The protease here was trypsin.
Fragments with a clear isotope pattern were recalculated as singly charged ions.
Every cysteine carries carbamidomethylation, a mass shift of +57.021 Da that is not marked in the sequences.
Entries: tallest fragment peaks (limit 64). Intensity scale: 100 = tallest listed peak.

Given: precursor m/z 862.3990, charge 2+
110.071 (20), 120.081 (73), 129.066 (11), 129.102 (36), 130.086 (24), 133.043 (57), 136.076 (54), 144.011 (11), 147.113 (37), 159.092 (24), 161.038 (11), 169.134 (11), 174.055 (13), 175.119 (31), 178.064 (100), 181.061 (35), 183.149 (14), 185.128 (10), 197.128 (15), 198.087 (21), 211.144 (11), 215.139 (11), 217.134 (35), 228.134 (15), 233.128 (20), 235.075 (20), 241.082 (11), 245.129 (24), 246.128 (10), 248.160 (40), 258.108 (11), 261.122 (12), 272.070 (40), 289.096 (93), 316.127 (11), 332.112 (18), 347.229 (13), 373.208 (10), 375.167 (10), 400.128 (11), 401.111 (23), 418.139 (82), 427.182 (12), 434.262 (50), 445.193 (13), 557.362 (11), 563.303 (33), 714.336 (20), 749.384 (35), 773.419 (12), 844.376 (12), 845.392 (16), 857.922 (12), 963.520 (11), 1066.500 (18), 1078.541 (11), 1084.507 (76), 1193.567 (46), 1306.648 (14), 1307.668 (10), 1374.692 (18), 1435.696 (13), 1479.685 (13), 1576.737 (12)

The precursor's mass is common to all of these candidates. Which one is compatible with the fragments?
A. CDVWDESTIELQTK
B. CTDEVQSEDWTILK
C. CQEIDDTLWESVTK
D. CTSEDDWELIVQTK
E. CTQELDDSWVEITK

Option: C; peptide: CQEIDDTLWESVTK. The counts of b and y ions that match are 2 for A, 1 for B, 13 for C, 2 for D and 2 for E.

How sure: 99%
Peaks accounted for: y1 +K (147.113), y2 +T (248.160), y3 +V (347.229), y4 +S (434.262), y5 +E (563.303), y6 +W (749.384), y8 +TL (963.520), y9 +D (1078.541), y10 +D (1193.567), y11 +I (1306.648), y12 +E (1435.696), b2 +CQ (289.096), b3 +E (418.139), y1-H2O (129.102), y1-NH3 (130.086), b2-NH3 (272.070), b3-H2O (400.128), b3-NH3 (401.111), a1 (133.043), TL-H2O internal (197.128), TL internal (215.139), QE internal (258.108), WE internal (316.127), IDDT internal (445.193), W immonium (159.092)